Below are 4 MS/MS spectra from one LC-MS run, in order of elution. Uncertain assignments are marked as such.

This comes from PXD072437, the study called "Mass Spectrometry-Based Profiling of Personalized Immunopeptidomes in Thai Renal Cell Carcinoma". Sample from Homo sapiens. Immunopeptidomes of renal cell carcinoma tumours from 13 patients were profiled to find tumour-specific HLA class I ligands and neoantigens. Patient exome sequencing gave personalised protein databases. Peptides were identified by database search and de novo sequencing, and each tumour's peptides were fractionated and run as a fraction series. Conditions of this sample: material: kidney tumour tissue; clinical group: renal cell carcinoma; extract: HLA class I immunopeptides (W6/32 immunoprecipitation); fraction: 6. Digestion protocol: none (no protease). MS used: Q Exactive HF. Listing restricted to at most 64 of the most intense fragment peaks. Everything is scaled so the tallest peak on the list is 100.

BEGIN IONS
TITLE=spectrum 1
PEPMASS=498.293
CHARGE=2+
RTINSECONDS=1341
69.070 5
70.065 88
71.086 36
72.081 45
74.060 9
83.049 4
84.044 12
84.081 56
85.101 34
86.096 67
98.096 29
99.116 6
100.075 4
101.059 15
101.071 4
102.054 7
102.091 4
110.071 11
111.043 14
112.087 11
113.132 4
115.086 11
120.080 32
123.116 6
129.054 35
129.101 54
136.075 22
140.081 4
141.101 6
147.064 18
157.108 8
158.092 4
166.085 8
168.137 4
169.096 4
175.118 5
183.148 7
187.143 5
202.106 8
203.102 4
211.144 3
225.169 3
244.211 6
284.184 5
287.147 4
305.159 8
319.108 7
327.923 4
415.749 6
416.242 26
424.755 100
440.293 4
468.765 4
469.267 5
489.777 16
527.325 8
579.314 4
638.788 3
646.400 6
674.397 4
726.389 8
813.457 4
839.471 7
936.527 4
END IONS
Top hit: RLAVSFRF
Chance of being right: 95%
Share of listed intensity explained: 24% | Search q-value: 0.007 | Protein match: Contactin-associated protein 1 (CNTNAP1, P78357) | Neutral mass: 994.571 Da | Order not shown by the fragments: A3-V4
Labelled peaks:
- y1, 166.085
- y6, 726.389
- y7, 839.471
- b4, 440.293
- b5, 527.325
- b6, 674.397
- b7 2+, 415.749
- y2-NH3, 305.159
- b7-NH3, 813.457
- a6, 646.400
- precursor-NH3 2+, 489.777
- imm(V), 72.081
- imm(L/I), 86.096
- imm(R-NH3), 112.087
- imm(F), 120.080

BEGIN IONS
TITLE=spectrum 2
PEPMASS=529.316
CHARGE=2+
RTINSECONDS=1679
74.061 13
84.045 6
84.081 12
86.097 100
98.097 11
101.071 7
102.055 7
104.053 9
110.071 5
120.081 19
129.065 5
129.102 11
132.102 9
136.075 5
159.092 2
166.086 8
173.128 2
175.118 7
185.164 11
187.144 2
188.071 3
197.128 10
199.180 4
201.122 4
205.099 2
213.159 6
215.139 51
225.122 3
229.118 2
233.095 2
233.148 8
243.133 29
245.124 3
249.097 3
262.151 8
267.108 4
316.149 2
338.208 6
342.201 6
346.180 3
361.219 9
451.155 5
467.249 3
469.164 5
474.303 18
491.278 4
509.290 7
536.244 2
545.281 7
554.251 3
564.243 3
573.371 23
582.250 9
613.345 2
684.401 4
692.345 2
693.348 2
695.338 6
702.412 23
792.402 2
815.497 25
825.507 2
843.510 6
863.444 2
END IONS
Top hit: EILEVLVSR
Chance of being right: 99%
Share of listed intensity explained: 60% | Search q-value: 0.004 | Protein match: RILP-like protein 1 (RILPL1, Q5EBL4) | Neutral mass: 1056.617 Da | Order not shown by the fragments: E1-I2
Labelled peaks:
- y1, 175.118
- y2, 262.151
- y3, 361.219
- y4, 474.303
- y5, 573.371
- y6, 702.412
- y7, 815.497
- b2, 243.133
- y2-NH3, 245.124
- y6-H2O, 684.401
- b2-H2O, 225.122
- b3-H2O, 338.208
- b4-H2O, 467.249
- a1, 102.055
- a2, 215.139
- VL-CO internal, 185.164
- EV-CO internal, 201.122
- VL internal, 213.159
- EV internal, 229.118
- LEV internal, 342.201
- imm(E-H2O), 84.045
- imm(L/I), 86.097

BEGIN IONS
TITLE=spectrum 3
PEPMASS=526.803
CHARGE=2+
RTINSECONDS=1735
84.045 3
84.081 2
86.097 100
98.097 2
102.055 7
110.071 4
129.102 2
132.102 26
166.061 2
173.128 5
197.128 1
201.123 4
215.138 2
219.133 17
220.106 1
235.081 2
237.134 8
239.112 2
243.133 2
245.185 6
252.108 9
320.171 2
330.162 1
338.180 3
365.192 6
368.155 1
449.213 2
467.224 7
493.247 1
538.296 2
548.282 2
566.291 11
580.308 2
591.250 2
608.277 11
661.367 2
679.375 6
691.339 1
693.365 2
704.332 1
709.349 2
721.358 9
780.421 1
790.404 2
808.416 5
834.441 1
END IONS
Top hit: VHTEVIELL
Chance of being right: 90%
Share of listed intensity explained: 71% | Neutral mass: 1051.591 Da | Order not shown by the fragments: V1-H2
Labelled peaks:
- y1, 132.102
- y2, 245.185
- b2, 237.134
- b3, 338.180
- b4, 467.224
- b5, 566.291
- b6, 679.375
- b7, 808.416
- b3-H2O, 320.171
- b4-H2O, 449.213
- b5-H2O, 548.282
- b6-H2O, 661.367
- b7-H2O, 790.404
- a5, 538.296
- a7, 780.421
- IE-CO internal, 215.138
- HT internal, 239.112
- IE internal, 243.133
- TEV internal, 330.162
- HTE internal, 368.155
- imm(E-H2O), 84.045
- imm(L/I), 86.097
- imm(E), 102.055
- imm(H), 110.071

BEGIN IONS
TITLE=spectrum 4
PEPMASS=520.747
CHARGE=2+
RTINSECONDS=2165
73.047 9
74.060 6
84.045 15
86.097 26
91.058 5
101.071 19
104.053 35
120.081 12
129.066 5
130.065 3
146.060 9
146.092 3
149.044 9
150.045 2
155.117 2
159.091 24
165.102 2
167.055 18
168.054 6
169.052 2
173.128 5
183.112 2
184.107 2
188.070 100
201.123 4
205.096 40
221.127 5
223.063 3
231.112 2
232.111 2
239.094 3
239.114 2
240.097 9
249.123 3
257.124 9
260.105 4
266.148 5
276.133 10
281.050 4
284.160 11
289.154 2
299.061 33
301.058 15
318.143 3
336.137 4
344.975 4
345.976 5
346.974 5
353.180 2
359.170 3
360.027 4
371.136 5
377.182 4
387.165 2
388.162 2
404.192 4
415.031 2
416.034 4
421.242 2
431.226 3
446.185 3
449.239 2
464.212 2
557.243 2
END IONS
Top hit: LSTFQQMW
Chance of being right: 75%
Neutral mass: 1039.479 Da
Labelled peaks:
- y1, 205.096
- y2, 336.137
- b2, 201.123
- b4, 449.239
- y3-H2O, 446.185
- b2-H2O, 183.112
- b3-H2O, 284.160
- b4-H2O, 431.226
- a2, 173.128
- a4, 421.242
- TFQ-H2O internal, 359.170
- TFQ internal, 377.182
- QQM internal, 388.162
- FQQ internal, 404.192
- STFQ internal, 464.212
- imm(T), 74.060
- imm(Q-NH3), 84.045
- imm(L/I), 86.097
- imm(Q), 101.071
- imm(M), 104.053
- imm(F), 120.081
- imm(W), 159.091